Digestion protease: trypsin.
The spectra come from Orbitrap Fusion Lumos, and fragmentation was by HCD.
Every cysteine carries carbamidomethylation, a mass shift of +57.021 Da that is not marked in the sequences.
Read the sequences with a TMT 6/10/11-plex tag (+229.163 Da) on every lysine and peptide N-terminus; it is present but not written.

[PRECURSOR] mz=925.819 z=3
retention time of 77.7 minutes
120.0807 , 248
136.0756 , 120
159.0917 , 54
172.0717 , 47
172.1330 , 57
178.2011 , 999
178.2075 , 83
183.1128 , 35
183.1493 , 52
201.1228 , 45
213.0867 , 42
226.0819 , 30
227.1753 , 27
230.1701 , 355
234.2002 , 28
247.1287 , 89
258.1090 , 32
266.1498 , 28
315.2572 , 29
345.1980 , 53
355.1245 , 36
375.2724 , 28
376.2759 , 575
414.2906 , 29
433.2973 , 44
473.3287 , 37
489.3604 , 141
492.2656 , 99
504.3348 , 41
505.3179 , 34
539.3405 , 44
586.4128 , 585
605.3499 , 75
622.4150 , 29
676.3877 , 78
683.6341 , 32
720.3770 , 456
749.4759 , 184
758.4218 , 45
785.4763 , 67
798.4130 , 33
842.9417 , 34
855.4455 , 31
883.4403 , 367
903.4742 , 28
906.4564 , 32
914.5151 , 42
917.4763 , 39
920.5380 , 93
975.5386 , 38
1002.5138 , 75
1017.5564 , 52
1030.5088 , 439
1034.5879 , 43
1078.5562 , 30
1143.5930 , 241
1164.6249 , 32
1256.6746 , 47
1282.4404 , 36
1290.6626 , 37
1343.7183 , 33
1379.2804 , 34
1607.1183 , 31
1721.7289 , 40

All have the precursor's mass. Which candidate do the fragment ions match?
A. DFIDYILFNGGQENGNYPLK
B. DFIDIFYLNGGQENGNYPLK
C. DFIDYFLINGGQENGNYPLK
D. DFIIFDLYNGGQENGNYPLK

It's C: DFIDYFLINGGQENGNYPLK.

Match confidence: very high
Explained peaks: y1 = 376.2759, y2 = 489.3604, y3 = 586.4128, y4 = 749.4759, y6 = 920.5380, y7 = 1034.5879, b1 = 345.1980, b2 = 492.2656, b3 = 605.3499, b4 = 720.3770, b5 = 883.4403, b6 = 1030.5088, b7 = 1143.5930, b8 = 1256.6746, y7-NH3 = 1017.5564, a5 = 855.4455, a6 = 1002.5138, int. NG = 172.0717, int. LI = 227.1753, int. QE = 258.1090, immonium F = 120.0807, immonium Y = 136.0756, cleaved tag = 230.1701